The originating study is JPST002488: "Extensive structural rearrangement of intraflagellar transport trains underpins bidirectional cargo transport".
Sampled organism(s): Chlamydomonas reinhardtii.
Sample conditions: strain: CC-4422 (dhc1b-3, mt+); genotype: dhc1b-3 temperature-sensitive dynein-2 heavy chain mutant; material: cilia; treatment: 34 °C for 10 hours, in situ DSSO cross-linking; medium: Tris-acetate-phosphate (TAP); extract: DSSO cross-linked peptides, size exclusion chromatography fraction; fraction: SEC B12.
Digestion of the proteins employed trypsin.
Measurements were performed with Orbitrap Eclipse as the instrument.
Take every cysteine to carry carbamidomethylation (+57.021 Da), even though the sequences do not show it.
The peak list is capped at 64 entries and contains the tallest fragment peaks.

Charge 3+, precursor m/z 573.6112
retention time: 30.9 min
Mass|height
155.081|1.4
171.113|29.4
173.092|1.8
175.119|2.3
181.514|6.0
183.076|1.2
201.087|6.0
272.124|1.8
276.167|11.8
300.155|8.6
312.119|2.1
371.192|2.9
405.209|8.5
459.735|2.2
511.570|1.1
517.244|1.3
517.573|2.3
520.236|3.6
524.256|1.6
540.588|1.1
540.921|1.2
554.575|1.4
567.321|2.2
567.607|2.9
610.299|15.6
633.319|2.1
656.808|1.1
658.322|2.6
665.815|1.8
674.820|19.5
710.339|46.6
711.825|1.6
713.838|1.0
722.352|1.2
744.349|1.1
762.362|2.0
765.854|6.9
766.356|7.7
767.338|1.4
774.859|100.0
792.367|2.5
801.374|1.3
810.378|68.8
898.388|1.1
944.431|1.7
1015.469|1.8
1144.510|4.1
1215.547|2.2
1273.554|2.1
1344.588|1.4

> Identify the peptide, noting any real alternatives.
VAEAEATEREIDETR
P(correct): 99%

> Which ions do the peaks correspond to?
y1 175.119, y2 276.167, y3 405.209, y4 520.236, y5 633.319, y6 762.362, y7^2 459.735, y8^2 524.256, y10^2 610.299, y11^2 674.820, y12^2 710.339, y13^2 774.859, y14^2 810.378, y14^3 540.588, b2 171.113, b3 300.155, b4 371.192, y6-H2O 744.349, y11-H2O^2 665.815, y13-H2O^2 765.854, p-H2O^3 567.607, AT-H2O internal 155.081, AT internal 173.092, AE-H2O internal 183.076, AE internal 201.087, AEA internal 272.124, y14^3 iso1 540.921, y13-H2O^2 iso1 766.356